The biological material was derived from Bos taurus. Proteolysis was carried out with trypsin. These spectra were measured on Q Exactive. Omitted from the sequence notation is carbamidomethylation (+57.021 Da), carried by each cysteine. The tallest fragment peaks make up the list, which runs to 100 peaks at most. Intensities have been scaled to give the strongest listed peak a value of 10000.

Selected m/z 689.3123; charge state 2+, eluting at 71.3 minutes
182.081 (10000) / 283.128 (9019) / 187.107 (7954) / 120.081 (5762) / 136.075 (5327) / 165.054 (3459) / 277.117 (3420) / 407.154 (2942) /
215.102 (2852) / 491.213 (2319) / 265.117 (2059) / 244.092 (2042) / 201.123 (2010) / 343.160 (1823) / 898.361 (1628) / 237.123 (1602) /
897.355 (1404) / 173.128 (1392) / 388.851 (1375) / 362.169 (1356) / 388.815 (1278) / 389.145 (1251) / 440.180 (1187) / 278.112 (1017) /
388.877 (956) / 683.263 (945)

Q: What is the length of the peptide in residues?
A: Residues: 11.

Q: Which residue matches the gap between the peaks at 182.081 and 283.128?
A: Delta = 101.047; match: threonine (T) (residue mass 101.048).

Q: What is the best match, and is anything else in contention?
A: DVFEYNEVVTY (99%)

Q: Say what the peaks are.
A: 120.081: immonium F, 136.075: immonium Y, 173.128: VT-CO internal, 182.081: y1+, 187.107: a2+, 201.123: VT internal, 215.102: b2+, 244.092: NE internal, 265.117: y2-H2O+, 277.117: FE internal, 278.112: YN internal, 283.128: y2+, 343.160: NEV internal, 362.169: b3+, 389.145: EYN-H2O internal, 407.154: EYN internal, 440.180: FEY internal, 491.213: b4+, 897.355: b7+

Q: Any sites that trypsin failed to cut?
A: None were missed.